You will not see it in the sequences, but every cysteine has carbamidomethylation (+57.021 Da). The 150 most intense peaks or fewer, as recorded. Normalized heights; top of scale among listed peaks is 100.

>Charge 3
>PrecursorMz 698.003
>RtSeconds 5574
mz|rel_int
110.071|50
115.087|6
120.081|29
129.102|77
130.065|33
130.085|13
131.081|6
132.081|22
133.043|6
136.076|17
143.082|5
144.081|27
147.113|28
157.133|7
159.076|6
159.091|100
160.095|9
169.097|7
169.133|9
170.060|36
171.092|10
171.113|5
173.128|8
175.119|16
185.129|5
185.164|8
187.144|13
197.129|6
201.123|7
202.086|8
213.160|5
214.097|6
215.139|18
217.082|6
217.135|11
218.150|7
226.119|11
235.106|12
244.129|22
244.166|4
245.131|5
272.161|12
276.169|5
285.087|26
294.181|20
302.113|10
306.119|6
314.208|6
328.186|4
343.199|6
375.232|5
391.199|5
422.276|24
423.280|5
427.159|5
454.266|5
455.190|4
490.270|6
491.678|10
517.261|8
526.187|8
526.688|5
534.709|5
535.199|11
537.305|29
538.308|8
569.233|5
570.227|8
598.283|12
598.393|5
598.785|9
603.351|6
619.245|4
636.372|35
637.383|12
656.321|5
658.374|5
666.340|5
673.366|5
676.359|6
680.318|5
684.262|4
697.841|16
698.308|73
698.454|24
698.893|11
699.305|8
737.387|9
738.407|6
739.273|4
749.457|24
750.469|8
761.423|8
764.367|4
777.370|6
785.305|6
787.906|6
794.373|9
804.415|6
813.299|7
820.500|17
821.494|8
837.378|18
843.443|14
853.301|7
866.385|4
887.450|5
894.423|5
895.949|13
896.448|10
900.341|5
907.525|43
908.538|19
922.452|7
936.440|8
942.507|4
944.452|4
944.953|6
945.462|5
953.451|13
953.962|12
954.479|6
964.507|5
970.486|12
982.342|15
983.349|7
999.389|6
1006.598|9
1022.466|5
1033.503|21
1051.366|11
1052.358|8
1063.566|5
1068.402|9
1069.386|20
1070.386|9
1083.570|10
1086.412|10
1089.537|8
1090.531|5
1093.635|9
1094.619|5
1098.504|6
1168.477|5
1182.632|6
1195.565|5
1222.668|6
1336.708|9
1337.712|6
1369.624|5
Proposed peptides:
- WDSETHNESVSALVDKFK, probability 0.99
Chemical formula: C92H138N24O32; Theoretical neutral mass: 2090.9909 Da; Cleavages seen: 15 of 17; Source protein: Condensin complex subunit 2 (Ncaph, Q8C156); Species: Mus musculus; Observed mass: 2090.987 Da; Residues whose order the peaks leave open: W1-D2, S3-E4
Fragment annotation:
110.07  imm. H
120.08  imm. F
129.10  y1-18
130.09  y1-17
131.08  internal SA-28
147.11  y1
157.13  internal AL-28
159.08  internal SA
159.09  imm. W
160.10  imm. W iso1
185.13  internal AL
185.16  internal LV-28
213.16  internal LV
217.08  internal SE
244.13  internal DK
245.13  internal DK iso1
272.16  internal SAL
276.17  y2-18
294.18  y2
302.11  b2
328.19  internal LVD
343.20  internal VDK
375.23  y6(2+)
391.20  internal DKF
422.28  y3
423.28  y3 iso1
427.16  b7-17(2+)
454.27  y8(2+)
455.19  internal SETH
490.27  internal VDKF
491.68  b8-17(2+)
534.71  b9-18(2+)
535.20  b9-17(2+)
537.31  y4
538.31  y4 iso1
636.37  y5
737.39  y13(2+)
749.46  y6
787.91  y14(2+)
820.50  y7
895.95  y16(2+)
896.45  y16(2+) iso1
907.53  y8
944.45  y17-18(2+)
944.95  y17-17(2+)
945.46  y17-17(2+) iso1
999.39  b8
1006.60  y9
1068.40  b9-18
1069.39  b9-17
1070.39  b9-17 iso1
1086.41  b9
1093.64  y10
1222.67  y11
1336.71  y12
1337.71  y12 iso1

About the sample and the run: Organism of origin: Mus musculus. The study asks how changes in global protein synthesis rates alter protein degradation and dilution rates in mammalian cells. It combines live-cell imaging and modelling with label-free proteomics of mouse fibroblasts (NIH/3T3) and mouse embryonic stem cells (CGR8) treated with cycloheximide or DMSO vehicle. The peptides result from digestion with trypsin. Fragment spectra were generated by HCD and measured on Orbitrap Exploris 480.